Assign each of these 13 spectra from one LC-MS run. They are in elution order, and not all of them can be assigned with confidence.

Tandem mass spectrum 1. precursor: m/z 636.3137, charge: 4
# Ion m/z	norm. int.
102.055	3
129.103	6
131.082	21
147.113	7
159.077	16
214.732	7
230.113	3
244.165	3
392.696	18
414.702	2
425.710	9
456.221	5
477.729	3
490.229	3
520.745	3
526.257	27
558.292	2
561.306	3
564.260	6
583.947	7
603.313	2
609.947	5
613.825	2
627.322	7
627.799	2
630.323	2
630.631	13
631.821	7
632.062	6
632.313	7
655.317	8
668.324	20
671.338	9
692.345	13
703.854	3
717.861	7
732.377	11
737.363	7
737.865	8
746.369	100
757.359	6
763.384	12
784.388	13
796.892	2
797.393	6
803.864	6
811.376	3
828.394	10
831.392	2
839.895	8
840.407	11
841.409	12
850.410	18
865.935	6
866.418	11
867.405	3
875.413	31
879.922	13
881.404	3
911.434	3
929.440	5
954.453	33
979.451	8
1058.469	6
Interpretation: GPRGETGPAGRP[+15.9949]GEVGPP[+15.9949]GP[+15.9949]P[+15.9949]GPAGEK
Posterior probability: 35%
Fragment matches: 102.055 = E immonium, 129.103 = y_1-H2O, 131.082 = internal-TG-CO, 147.113 = y_1, 159.077 = internal-TG, 392.696 = y_8^2+, 456.221 = internal-RP[+15.9949]GE, 477.729 = y_10^2+, 526.257 = y_11^2+, 558.292 = y_6, 627.322 = a_7, 632.062 = prec-NH3^4+, 632.313 = prec-NH3^4+ isotope, 655.317 = b_7, 668.324 = b_14^2+, 671.338 = y_7, 717.861 = b_15^2+, 737.363 = b_24^3+, 737.865 = b_16-NH3^2+, 746.369 = b_16^2+, 784.388 = y_8, 841.409 = y_9, 879.922 = b_19^2+, 954.453 = y_10

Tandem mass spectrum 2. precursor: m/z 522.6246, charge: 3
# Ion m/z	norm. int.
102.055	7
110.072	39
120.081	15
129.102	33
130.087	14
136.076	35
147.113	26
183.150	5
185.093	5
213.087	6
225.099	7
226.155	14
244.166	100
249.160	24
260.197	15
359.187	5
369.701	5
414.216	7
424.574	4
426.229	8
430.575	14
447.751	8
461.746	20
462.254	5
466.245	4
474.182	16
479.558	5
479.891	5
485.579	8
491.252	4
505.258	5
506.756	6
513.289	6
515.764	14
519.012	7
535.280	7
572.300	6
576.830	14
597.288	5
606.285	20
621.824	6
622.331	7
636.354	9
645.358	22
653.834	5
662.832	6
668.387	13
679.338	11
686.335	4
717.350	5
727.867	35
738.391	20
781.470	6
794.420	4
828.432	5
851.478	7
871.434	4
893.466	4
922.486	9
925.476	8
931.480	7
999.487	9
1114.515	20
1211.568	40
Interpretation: YIHSANVLHRDLK
Posterior probability: 99%
Share of listed intensity explained: 34%
Bond coverage: 7 of 12
Fragment matches: 110.072 = H immonium, 129.102 = y_1-H2O, 130.087 = y_1-NH3, 136.076 = Y immonium, 147.113 = y_1, 249.160 = a_2, 260.197 = y_2, 414.216 = b_3, 430.575 = y_11^3+, 576.830 = y_10^2+, 636.354 = y_11-H2O^2+, 645.358 = y_11^2+, 653.834 = b_11^2+, 668.387 = y_5, 686.335 = b_6, 781.470 = y_6

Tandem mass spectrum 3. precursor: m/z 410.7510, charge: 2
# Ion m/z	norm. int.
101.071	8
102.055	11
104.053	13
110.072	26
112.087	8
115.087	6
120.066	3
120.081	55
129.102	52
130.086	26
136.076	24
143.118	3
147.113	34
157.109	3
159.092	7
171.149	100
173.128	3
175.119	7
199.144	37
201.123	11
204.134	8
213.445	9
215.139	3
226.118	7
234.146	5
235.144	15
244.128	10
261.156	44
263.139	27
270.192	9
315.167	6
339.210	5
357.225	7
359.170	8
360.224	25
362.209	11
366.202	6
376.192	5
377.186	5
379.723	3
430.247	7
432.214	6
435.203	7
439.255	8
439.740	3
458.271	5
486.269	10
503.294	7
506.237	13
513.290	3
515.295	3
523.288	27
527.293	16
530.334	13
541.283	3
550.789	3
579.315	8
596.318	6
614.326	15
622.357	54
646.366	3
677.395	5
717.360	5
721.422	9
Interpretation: VVVYVNK
Posterior probability: 99%
Share of listed intensity explained: 56%
Bond coverage: 6 of 6
Protein match: Elongation factor Tu, mitochondrial (Tufm, Q8BFR5)
Residues: 176-182
Termini: one end was not made by the enzyme
Fragment matches: 129.102 = y_1-H2O, 130.086 = y_1-NH3, 136.076 = Y immonium, 147.113 = y_1, 171.149 = a_2, 199.144 = b_2, 235.144 = internal-VY-CO, 244.128 = y_2-NH3, 261.156 = y_2, 263.139 = internal-VY, 360.224 = y_3, 362.209 = internal-VVY, 523.288 = y_4, 622.357 = y_5, 721.422 = y_6

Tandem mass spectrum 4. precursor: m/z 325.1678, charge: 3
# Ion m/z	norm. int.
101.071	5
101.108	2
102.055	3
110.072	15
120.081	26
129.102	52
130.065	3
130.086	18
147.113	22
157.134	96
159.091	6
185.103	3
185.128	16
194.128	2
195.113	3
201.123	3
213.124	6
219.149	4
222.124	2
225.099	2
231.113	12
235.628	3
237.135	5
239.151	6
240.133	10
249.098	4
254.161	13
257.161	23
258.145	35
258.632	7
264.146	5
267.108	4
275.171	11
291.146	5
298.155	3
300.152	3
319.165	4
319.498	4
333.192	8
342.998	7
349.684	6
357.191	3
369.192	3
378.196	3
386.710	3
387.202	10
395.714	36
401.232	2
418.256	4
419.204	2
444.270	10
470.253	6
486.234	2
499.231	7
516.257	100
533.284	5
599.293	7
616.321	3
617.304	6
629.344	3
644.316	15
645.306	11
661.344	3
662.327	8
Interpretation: QFVEHWK
Posterior probability: 85%
Share of listed intensity explained: 28%
Bond coverage: 5 of 6
Protein match: Spectrin alpha chain, non-erythrocytic 1 (Sptan1, P16546)
Residues: 1847-1853
Termini: one end was not made by the enzyme
Fragment matches: 101.071 = a_1, 101.108 = K immonium, 102.055 = E immonium, 110.072 = H immonium, 120.081 = F immonium, 129.102 = y_1-H2O, 130.086 = y_1-NH3, 147.113 = y_1, 159.091 = W immonium, 235.628 = y_3^2+, 291.146 = y_4-H2O^2+, 300.152 = y_4^2+, 319.165 = prec-H2O^3+, 319.498 = prec-H2O^3+ isotope, 333.192 = y_2, 349.684 = y_5^2+, 357.191 = b_3-H2O, 470.253 = y_3, 486.234 = b_4-H2O, 599.293 = y_4

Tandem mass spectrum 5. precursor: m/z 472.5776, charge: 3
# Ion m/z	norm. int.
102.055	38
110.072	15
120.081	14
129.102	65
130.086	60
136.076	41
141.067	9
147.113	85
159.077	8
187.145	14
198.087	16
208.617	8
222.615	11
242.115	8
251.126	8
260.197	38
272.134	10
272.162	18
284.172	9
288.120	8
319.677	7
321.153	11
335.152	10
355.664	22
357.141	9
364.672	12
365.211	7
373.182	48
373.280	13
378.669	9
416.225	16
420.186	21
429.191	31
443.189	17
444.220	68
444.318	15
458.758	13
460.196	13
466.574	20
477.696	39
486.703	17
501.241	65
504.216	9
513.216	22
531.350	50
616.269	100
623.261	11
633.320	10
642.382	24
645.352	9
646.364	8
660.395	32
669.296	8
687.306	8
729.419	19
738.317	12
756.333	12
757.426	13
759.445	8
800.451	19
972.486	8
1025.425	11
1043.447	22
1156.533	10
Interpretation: RDTAGDAS[-18.0106]ESALLK
Posterior probability: 90%
Share of listed intensity explained: 78%
Bond coverage: 12 of 13
Protein match: Sodium/potassium-transporting ATPase subunit alpha-2 (Atp1a2, Q6PIE5)
Residues: 443-456
Fragment matches: 102.055 = E immonium, 129.102 = y_1-H2O, 130.086 = y_1-NH3, 141.067 = internal-AS[-18.0106], 147.113 = y_1, 159.077 = internal-SA, 187.145 = y_3^2+, 222.615 = b_4^2+, 242.115 = b_5-H2O^2+, 251.126 = b_5^2+, 260.197 = y_2, 272.134 = b_2, 272.162 = internal-SAL, 288.120 = internal-DTA, 335.152 = b_7-H2O^2+, 357.141 = internal-AS[-18.0106]ES, 365.211 = y_7^2+, 373.182 = b_3, 373.280 = y_3, 378.669 = b_8^2+, 416.225 = a_4, 443.189 = b_9^2+, 444.220 = b_4, 444.318 = y_4, 466.574 = prec-H2O^3+, 477.696 = b_10-H2O^2+, 486.703 = b_10^2+, 501.241 = b_5, 513.216 = b_11-H2O^2+, 531.350 = y_5, 616.269 = b_6, 642.382 = y_6-H2O, 660.395 = y_6, 669.296 = b_7-H2O, 687.306 = b_7, 729.419 = y_7, 738.317 = b_8-H2O, 756.333 = b_8, 800.451 = y_8, 972.486 = y_10, 1025.425 = b_11-H2O, 1043.447 = b_11, 1156.533 = b_12

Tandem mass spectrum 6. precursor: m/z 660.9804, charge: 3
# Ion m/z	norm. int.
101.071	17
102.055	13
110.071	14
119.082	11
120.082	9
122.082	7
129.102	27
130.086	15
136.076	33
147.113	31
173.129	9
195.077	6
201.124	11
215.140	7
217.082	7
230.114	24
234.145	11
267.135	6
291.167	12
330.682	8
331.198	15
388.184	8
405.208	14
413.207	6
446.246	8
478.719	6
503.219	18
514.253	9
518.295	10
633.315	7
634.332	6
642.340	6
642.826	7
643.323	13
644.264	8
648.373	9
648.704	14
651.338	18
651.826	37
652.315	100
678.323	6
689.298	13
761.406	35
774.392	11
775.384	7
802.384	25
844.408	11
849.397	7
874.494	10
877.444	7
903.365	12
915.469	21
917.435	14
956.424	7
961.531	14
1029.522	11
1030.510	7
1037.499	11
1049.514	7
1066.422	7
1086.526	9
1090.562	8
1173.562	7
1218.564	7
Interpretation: TQSESETQESLTPSEVTK
Posterior probability: 90%
Share of listed intensity explained: 34%
Bond coverage: 7 of 17
Protein match: Ankyrin-2 (Ank2, Q8C8R3)
Residues: 2322-2339
Fragment matches: 101.071 = Q immonium, 102.055 = E immonium, 129.102 = y_1-H2O, 130.086 = y_1-NH3, 147.113 = y_1, 230.114 = b_2, 330.682 = y_6^2+, 514.253 = internal-PSEVT, 642.340 = y_6-H2O, 643.323 = y_6-NH3, 644.264 = b_6-H2O, 651.338 = y_12-H2O^2+, 651.826 = y_12-NH3^2+, 761.406 = y_7, 874.494 = y_8, 961.531 = y_9, 1090.562 = y_10

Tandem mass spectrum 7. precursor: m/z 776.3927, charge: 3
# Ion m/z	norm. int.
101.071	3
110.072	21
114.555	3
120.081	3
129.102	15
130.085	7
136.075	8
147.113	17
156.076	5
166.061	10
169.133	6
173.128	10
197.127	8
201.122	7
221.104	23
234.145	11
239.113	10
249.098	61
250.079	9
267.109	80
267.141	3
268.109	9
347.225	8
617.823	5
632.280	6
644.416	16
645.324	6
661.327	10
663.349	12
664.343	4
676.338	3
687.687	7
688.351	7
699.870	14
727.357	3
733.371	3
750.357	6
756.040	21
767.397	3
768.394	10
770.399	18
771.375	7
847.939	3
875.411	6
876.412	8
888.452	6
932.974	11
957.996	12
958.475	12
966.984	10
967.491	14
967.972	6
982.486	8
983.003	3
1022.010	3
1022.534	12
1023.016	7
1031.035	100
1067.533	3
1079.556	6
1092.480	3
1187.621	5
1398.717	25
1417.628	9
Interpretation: EHPVIESHPDNALEDLRLDK
Posterior probability: 90%
Share of listed intensity explained: 52%
Bond coverage: 5 of 19
Protein match: NEDD8-activating enzyme E1 regulatory subunit (Nae1, Q8VBW6)
Residues: 168-187
Fragment matches: 110.072 = H immonium, 129.102 = y_1-H2O, 130.085 = y_1-NH3, 147.113 = y_1, 169.133 = internal-PV-CO, 197.127 = internal-PV, 239.113 = a_2, 249.098 = b_2-H2O, 267.109 = b_2, 663.349 = internal-PVIESH, 699.870 = y_12^2+, 768.394 = y_13^2+, 932.974 = y_16^2+, 967.972 = b_17-H2O^2+, 1031.035 = y_18^2+, 1398.717 = y_12

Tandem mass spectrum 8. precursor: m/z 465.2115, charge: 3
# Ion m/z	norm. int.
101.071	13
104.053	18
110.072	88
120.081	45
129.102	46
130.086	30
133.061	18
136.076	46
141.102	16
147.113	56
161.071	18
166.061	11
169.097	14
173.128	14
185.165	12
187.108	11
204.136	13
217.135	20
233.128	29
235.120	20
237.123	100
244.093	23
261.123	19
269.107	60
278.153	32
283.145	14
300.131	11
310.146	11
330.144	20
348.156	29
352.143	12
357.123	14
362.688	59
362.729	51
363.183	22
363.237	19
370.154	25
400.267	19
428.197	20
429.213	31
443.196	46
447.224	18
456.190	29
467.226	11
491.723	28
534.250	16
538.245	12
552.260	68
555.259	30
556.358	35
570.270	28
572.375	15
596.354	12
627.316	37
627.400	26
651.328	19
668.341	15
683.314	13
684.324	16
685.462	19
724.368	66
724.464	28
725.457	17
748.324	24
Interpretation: TYFPHFDVSHGS
Posterior probability: 55%
Fragment matches: 110.072 = H immonium, 120.081 = F immonium, 136.076 = Y immonium, 237.123 = a_2, 300.131 = y_3, 443.196 = y_8^2+, 491.723 = y_9^2+, 683.314 = internal-PHFDVS, 748.324 = y_7

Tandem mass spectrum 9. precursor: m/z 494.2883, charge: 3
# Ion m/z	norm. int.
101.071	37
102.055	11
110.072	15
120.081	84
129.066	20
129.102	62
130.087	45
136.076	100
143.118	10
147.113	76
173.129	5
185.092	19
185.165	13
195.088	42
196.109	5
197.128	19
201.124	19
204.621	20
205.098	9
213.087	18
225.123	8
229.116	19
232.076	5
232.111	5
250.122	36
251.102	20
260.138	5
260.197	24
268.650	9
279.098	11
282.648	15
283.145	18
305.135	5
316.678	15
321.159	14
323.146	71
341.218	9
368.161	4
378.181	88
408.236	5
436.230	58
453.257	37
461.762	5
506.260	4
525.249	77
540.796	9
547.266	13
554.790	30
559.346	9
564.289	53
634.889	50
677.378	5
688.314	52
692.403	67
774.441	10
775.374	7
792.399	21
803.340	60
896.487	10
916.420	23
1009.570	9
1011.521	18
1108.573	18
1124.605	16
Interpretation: PDGVQRGLVGEIIK
Posterior probability: 90%
Share of listed intensity explained: 28%
Bond coverage: 6 of 13
Fragment matches: 101.071 = Q immonium, 102.055 = E immonium, 129.102 = y_1-H2O, 130.087 = y_1-NH3, 147.113 = y_1, 185.092 = a_2, 213.087 = b_2, 260.197 = y_2, 461.762 = b_9^2+, 554.790 = b_11^2+, 559.346 = y_5, 634.889 = y_12^2+, 692.403 = y_13^2+, 1108.573 = b_11

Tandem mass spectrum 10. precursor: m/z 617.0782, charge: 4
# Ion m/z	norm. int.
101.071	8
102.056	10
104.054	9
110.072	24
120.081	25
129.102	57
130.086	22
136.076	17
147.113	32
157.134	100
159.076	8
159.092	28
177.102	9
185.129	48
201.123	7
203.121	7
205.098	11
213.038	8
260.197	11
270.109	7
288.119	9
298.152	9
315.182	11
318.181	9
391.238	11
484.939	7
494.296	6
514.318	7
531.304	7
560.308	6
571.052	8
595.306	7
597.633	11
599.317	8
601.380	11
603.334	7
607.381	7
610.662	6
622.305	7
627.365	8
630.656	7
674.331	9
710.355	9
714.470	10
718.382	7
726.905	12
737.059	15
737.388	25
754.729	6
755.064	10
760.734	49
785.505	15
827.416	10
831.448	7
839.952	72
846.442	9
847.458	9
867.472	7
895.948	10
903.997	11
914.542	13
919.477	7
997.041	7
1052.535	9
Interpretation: ALASEWKPEIRLPSGSDHVMLK as its M+1 isotope
Posterior probability: 90%
Share of listed intensity explained: 63%
Bond coverage: 10 of 21
Protein match: Neural cell adhesion molecule 1 (Ncam1, P13595)
Residues: 641-662
Fragment matches: 102.056 = E immonium, 104.054 = M immonium, 110.072 = H immonium, 129.102 = y_1-H2O, 130.086 = y_1-NH3, 147.113 = y_1, 157.134 = a_2, 159.076 = internal-AS, 159.092 = W immonium, 185.129 = b_2, 260.197 = y_2, 270.109 = internal-ASE-H2O, 288.119 = internal-ASE, 315.182 = internal-WK, 391.238 = y_3, 484.939 = y_13^3+, 560.308 = y_15^3+, 627.365 = y_5, 726.905 = y_13^2+, 737.059 = y_19^3+, 737.388 = y_19^3+ isotope, 760.734 = y_20^3+, 839.952 = y_15^2+, 903.997 = y_16^2+, 919.477 = b_17^2+, 997.041 = y_17^2+

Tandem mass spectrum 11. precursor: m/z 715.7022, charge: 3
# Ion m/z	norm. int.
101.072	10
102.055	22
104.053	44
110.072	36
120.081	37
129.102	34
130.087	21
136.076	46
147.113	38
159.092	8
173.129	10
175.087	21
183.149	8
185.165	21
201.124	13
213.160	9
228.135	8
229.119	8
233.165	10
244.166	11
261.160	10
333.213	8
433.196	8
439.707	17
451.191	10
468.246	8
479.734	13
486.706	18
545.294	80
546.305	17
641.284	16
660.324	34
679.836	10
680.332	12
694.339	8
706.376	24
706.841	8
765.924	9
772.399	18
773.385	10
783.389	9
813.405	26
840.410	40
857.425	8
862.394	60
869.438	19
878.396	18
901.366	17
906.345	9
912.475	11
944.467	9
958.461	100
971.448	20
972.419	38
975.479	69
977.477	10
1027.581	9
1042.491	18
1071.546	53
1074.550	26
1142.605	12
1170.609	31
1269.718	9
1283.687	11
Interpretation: GRISVGSDADLVIW[+15.9949]DPDSVK
Posterior probability: 40%
Fragment matches: 129.102 = y_1-H2O, 130.087 = y_1-NH3, 147.113 = y_1, 159.092 = W immonium, 173.129 = internal-IS-CO, 185.165 = internal-LV-CO, 201.124 = internal-IS, 213.160 = internal-LV, 229.119 = internal-DL, 333.213 = y_3, 479.734 = b_10^2+, 545.294 = y_5, 660.324 = y_6, 772.399 = b_8, 857.425 = y_16-H2O^2+, 862.394 = y_7, 958.461 = b_10, 975.479 = y_8, 1071.546 = b_11, 1074.550 = y_9, 1170.609 = b_12, 1283.687 = b_13

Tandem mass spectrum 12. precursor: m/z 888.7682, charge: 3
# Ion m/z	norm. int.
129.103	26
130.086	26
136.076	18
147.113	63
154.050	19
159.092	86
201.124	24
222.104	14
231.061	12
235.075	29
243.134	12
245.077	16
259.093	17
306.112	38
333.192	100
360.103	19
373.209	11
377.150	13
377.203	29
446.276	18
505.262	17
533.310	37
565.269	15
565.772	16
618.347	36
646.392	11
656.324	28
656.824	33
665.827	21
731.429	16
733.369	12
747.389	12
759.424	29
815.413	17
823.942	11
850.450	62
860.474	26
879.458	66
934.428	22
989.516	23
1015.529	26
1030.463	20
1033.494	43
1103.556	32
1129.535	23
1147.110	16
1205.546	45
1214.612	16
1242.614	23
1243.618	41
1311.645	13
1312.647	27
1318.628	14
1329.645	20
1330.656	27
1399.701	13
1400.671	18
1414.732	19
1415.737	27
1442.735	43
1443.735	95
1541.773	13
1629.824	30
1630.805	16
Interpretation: DDEVFRTAVGDLNQNEEILQTEK as its M+1 isotope
Posterior probability: 98%
Share of listed intensity explained: 26%
Bond coverage: 14 of 22
Protein match: Glutamate receptor ionotropic, delta-2 (Grid2, Q61625)
Residues: 40-62
Fragment matches: 129.103 = y_1-H2O, 130.086 = y_1-NH3, 147.113 = y_1, 231.061 = b_2, 360.103 = b_3, 377.203 = y_3, 505.262 = y_4, 618.347 = y_5, 731.429 = y_6, 860.474 = y_7, 934.428 = b_8, 989.516 = y_8, 1033.494 = b_9, 1103.556 = y_9, 1205.546 = b_11, 1318.628 = b_12, 1630.805 = y_14

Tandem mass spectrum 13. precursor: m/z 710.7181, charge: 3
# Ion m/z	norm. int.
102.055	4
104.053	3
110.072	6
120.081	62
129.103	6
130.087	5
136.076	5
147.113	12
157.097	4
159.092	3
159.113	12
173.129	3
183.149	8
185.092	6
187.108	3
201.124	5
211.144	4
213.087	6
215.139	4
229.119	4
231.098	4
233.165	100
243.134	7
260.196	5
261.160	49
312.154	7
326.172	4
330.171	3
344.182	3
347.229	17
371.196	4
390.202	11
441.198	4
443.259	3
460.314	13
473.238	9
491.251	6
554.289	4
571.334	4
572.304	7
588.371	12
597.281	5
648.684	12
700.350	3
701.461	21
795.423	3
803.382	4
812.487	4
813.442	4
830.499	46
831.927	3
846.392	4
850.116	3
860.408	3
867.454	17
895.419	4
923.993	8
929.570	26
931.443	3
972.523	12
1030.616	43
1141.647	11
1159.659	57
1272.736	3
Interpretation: SVPLALQRVFYELQHSDK
Posterior probability: 75%
Fragment matches: 102.055 = E immonium, 110.072 = H immonium, 120.081 = F immonium, 129.103 = y_1-H2O, 130.087 = y_1-NH3, 136.076 = Y immonium, 147.113 = y_1, 159.113 = a_2, 187.108 = b_2, 648.684 = y_16^3+, 831.927 = y_13^2+, 867.454 = y_14^2+, 923.993 = y_15^2+, 972.523 = y_16^2+

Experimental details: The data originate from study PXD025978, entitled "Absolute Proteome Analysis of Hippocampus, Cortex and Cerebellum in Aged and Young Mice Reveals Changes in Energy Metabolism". Organism: Mus musculus. Conditions of this sample: strain: C57BL/10J; extract: SDS lysate, MED FASP LysC and trypsin digest. Digestion: trypsin. Instrument: Q Exactive HF, HCD.